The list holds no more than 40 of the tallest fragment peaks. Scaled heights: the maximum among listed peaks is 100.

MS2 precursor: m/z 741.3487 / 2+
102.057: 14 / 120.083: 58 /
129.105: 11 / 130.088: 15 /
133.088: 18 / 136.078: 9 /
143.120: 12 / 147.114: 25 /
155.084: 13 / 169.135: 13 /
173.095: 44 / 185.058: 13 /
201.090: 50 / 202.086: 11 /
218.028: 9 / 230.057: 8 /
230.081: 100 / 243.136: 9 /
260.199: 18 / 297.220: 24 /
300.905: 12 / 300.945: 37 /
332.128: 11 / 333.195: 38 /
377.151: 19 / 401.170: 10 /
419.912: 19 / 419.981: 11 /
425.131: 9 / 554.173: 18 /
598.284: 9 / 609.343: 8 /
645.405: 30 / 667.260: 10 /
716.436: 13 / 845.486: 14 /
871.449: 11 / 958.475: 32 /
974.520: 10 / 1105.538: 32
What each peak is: 147.114 is y1 | 333.195 is y2 | 609.343 is y4 | 871.449 is y6 | 958.475 is y7 | 1105.538 is y8 | 230.081 is b2 | 377.151 is b3 | 129.105 is y1-H2O | 130.088 is y1-NH3 | 202.086 is a2 | 120.083 is imm F | 136.078 is imm Y
Likeliest peptide: DNFFSDFYIWK 0.99
Share of listed intensity explained: 45%
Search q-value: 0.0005
Measured neutral mass: 1480.683 Da

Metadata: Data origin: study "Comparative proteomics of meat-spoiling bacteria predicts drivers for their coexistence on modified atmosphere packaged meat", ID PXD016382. Digestion: trypsin. The fragmentation method was HCD, and the measurements were made on Q Exactive HF-X.